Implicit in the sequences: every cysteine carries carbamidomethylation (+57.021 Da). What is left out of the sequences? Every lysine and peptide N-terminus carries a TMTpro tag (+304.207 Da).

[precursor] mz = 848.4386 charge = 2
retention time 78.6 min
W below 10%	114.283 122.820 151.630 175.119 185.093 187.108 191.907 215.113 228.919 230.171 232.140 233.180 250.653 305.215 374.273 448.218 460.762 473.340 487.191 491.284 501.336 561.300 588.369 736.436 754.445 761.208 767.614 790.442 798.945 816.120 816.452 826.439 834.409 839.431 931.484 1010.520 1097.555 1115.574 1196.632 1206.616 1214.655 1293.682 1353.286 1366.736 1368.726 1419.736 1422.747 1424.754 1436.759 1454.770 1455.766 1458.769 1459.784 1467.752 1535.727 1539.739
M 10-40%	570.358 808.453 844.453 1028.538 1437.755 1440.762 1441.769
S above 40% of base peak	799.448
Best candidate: PVS[+79.9663]PSPSVLSEGR
Confidence: near certain
Alternatives: n/a
PTMs: phosphorylation on S3
Calculated mass: 1694.8565 Da
Intensity explained: 58%
Bond coverage: 8 of 12
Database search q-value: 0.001
Protein match: Calcium-dependent secretion activator 2 (Cadps2, Q8BYR5)
Residues: 59-71
Matched peaks: 175.12 is y1+, 185.09 is int PS, 187.11 is int SV, 215.11 is y2-NH3+, 232.14 is y2+, 305.22 is cleaved tag, 374.27 is a1+, 448.22 is y4+, 473.34 is a2+, 501.34 is b2+, 561.30 is y5+, 570.36 is b3-H3PO4+, 754.45 is b5-H3PO4+, 799.45 is precursor-H3PO4++, 826.44 is y8-H2O+, 834.41 is b5-H2O+, 839.43 is precursor-H2O++, 844.45 is y8+, 931.48 is y9+, 1010.52 is y10-H2O+, 1028.54 is y10+, 1097.56 is y11-H3PO4+, 1196.63 is y12-H3PO4+

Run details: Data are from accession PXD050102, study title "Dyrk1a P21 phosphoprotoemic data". Organism: Mus musculus. Recorded for this sample: material: whole brain; time: postnatal day 21; extract: phosphopeptide immunoaffinity enrichment. The proteins underwent trypsin digestion. Acquisition: HCD on Orbitrap Fusion.